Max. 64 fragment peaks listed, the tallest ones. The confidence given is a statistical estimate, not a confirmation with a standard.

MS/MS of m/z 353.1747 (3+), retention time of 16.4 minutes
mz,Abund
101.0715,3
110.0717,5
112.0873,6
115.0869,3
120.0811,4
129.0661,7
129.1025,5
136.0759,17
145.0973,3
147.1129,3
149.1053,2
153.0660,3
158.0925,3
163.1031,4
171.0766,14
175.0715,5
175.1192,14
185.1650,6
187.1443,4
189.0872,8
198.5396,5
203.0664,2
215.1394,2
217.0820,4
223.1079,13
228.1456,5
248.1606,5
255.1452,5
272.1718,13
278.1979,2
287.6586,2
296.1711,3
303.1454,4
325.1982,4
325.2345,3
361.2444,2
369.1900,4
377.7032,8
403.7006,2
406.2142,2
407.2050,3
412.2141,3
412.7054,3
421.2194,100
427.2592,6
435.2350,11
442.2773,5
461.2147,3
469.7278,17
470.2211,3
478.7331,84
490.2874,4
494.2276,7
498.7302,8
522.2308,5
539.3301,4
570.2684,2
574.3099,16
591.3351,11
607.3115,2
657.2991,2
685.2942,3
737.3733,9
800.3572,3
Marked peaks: 175.1192 -> y1; 272.1718 -> y2; 435.2350 -> y3; 591.3351 -> y4; 296.1711 -> y4^2; 377.7032 -> y5^2; 421.2194 -> y6^2; 478.7331 -> y7^2; 217.0820 -> b2; 158.0925 -> y1-NH3; 255.1452 -> y2-NH3; 574.3099 -> y4-NH3; 287.6586 -> y4-NH3^2; 737.3733 -> y5-NH3; 369.1900 -> y5-NH3^2; 412.2141 -> y6-H2O^2; 412.7054 -> y6-NH3^2; 469.7278 -> y7-H2O^2; 470.2211 -> y7-NH3^2; 189.0872 -> a2; 175.0715 -> DS-CO internal; 203.0664 -> DS internal; 407.2050 -> SYR internal; 522.2308 -> DSYR internal; 570.2684 -> SYRY internal; 112.0873 -> immonium R-NH3; 136.0759 -> immonium Y
First choice: TDSYRYPR (prob. 0.99)
Modified residues: none
Chemical formula: C46H68N14O15
Mass error: +3.2 ppm
Bond coverage: 7 of 7
Protein match: Dipeptidyl peptidase 9 (DPP9, Q86TI2)
Protein's organism: Homo sapiens
Observed mass: 1056.502 Da
Order taken from the database: none

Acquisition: This sample is of Homo sapiens origin. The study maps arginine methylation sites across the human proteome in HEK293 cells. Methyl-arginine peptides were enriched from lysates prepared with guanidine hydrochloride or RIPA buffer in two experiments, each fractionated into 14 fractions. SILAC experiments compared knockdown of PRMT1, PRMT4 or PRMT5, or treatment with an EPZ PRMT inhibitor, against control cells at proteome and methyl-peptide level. Sample details: strain: HEK293; material: cells; fraction: 03. Peptides were generated by digestion with trypsin. Tandem mass spectra were obtained by HCD.